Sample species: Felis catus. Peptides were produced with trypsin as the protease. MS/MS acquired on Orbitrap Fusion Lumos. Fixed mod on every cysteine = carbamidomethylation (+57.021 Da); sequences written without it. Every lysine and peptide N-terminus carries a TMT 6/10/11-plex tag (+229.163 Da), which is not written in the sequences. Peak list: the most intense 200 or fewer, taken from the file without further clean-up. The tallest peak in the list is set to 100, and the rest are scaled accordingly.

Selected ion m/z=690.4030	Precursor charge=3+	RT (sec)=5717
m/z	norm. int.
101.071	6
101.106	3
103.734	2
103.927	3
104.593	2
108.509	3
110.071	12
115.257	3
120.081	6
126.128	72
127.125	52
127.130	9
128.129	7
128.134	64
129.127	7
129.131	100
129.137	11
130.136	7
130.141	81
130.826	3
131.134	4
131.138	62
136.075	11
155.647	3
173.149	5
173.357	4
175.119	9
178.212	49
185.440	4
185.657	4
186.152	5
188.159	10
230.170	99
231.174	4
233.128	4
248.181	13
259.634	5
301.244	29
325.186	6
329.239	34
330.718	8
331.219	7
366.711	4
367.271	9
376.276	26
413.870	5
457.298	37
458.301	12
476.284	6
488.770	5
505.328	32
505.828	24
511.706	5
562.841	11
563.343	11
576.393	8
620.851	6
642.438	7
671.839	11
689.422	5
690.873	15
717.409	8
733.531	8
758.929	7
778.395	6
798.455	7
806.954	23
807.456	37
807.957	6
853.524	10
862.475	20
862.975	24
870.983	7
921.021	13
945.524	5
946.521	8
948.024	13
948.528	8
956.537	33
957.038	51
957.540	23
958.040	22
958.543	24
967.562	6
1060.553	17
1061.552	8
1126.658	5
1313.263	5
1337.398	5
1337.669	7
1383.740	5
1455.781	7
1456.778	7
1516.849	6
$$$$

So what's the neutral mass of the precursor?
A neutral mass of 2068.187 Da follows from (m/z − 1.00728) × 3.

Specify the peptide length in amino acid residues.
Its length is 11 residues.

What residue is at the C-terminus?
Lysine, symbol K.

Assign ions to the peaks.
376.28: y1; 733.53: y2; 367.27: y2²⁺; 505.33: y4²⁺; 562.84: y5²⁺; 806.95: y9²⁺; 870.98: y10²⁺; 329.24: b1; 457.30: b2; 717.41: b4; 945.52: b6; 1060.55: b7; 862.48: y10-NH3²⁺; 301.24: a1; 689.42: a4; 101.07: imm(Q); 120.08: imm(F); 136.08: imm(Y); 230.17: cleaved tag; 126.13: reporter; 127.13: reporter; 127.13: reporter; 128.13: reporter; 128.13: reporter; 129.13: reporter; 129.13: reporter; 129.14: reporter; 130.14: reporter; 130.14: reporter; 131.13: reporter; 131.14: reporter; 231.17: cleaved tag isotope; 458.30: b2 isotope; 505.83: y4²⁺ isotope; 563.34: y5²⁺ isotope; 807.46: y9²⁺ isotope; 807.96: y9²⁺ 2nd isotope; 862.98: y10-NH3²⁺ isotope; 1061.55: b7 isotope

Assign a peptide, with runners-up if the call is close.
VQPYLDDFQ[Deamidated]KK (98%)

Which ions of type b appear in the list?
b1, b2, b4, b6 and b7.

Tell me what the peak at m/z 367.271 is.
The ion observed at m/z 367.271 is y2²⁺. It represents the last 2 residues (KK), charge 2+.